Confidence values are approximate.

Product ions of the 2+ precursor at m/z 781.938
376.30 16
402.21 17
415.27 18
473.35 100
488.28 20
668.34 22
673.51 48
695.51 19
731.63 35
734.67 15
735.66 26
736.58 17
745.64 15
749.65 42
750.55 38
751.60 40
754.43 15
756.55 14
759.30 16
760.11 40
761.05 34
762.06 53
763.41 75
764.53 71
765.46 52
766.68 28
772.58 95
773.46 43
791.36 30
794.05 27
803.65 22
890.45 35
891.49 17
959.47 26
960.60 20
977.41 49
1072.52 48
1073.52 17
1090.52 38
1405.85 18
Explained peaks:
376.30  y(1) +K[+229.1629]
473.35  y(2) +P
673.51  y(4) +SL
772.58  y(5) +V
488.28  b(2) +[+229.1629]-EE
791.36  b(5) +SSE
890.45  b(6) +V
977.41  b(7) +S
1090.52  b(8) +L
754.43  y(5)-H2O
959.47  b(7)-H2O
1072.52  b(8)-H2O
891.49  b(6) 13C
960.60  b(7)-H2O 13C
1073.52  b(8)-H2O 13C
Putative IDs:
#1 [+229.1629]-EESSEVSLPK[+229.1629]	very high, 99%
Mods: a TMT 6/10/11-plex tag on the N-terminus and a TMT 6/10/11-plex tag on K10
Molecular formula: C62[13C]8H117N13[15N]2O24
Explained intensity: 42%
Organism: Homo sapiens
Neutral mass: 1561.861 Da

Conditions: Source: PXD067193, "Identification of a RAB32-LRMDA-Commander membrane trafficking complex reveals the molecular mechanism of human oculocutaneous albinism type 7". Source species: Homo sapiens. Proteins were subjected to digestion with trypsin. Acquired with CID fragmentation. The fragment scans are low resolution (about ±0.5 m/z).